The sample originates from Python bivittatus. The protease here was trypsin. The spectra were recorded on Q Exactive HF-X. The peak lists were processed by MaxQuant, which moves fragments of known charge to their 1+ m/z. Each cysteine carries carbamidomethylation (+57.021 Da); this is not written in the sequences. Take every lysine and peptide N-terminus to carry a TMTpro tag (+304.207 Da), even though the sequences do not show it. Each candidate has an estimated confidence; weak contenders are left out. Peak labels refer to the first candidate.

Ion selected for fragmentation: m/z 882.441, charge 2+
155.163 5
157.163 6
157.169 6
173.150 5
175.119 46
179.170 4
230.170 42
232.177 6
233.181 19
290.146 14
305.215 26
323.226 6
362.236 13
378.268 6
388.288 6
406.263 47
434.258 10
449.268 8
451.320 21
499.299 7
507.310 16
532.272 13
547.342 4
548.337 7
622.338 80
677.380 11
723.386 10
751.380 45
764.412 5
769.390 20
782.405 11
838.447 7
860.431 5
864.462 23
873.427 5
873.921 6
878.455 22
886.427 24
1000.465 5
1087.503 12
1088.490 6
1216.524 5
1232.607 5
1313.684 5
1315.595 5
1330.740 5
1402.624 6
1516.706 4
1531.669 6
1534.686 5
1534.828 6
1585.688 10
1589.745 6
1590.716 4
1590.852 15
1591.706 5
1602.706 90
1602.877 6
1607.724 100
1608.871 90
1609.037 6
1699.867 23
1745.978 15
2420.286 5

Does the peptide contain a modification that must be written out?
Modifications to report: none.

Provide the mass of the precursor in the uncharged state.
Applying (m/z − 1.00728) × 2 yields 1762.867 Da.

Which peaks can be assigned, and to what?
175.119 is y1 | 290.146 is y2 | 305.215 is tag ion | 362.236 is b1 | 449.268 is b2 | 532.272 is y4 | 548.337 is b3 | 677.380 is b4 | 764.412 is b5 | 873.427 is prec-H2O++ | 873.921 is prec-NH3++ | 878.455 is b6 | 886.427 is y8 | 1000.465 is y9 | 1087.503 is y10 | 1232.607 is b10

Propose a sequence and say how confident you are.
GSVESNPGAEIEDR
Reliability: 0.99
Also possible: n/a